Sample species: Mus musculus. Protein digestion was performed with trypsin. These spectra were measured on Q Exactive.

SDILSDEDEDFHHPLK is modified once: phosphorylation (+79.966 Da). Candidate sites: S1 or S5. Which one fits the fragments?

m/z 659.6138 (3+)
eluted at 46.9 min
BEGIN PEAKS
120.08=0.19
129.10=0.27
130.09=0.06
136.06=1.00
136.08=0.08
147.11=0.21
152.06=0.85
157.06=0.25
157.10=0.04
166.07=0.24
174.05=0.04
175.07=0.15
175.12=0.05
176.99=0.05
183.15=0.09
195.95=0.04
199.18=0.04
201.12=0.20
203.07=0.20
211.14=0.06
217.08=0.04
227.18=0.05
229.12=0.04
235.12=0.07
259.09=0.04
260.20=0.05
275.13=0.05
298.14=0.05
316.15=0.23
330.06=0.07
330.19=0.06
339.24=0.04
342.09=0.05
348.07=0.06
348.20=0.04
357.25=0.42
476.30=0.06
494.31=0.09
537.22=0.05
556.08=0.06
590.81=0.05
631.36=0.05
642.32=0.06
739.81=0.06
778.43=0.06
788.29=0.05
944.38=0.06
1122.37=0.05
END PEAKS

It sits on S5: SDILS(ph)DEDEDFHHPLK. Modification at S5 explains b2 at 203.07 and b3 at 316.15; modification at S1 does not.

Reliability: 99%
Peak identities:
120.08 → imm(F)
129.10 → y1-H2O
130.09 → y1-NH3
147.11 → y1
175.07 → a2
203.07 → b2
260.20 → y2
298.14 → b3-H2O
316.15 → b3
339.24 → y3-H2O
348.20 → int. HPL
357.25 → y3
476.30 → y4-H2O
494.31 → y4
537.22 → int. DFHH
631.36 → y5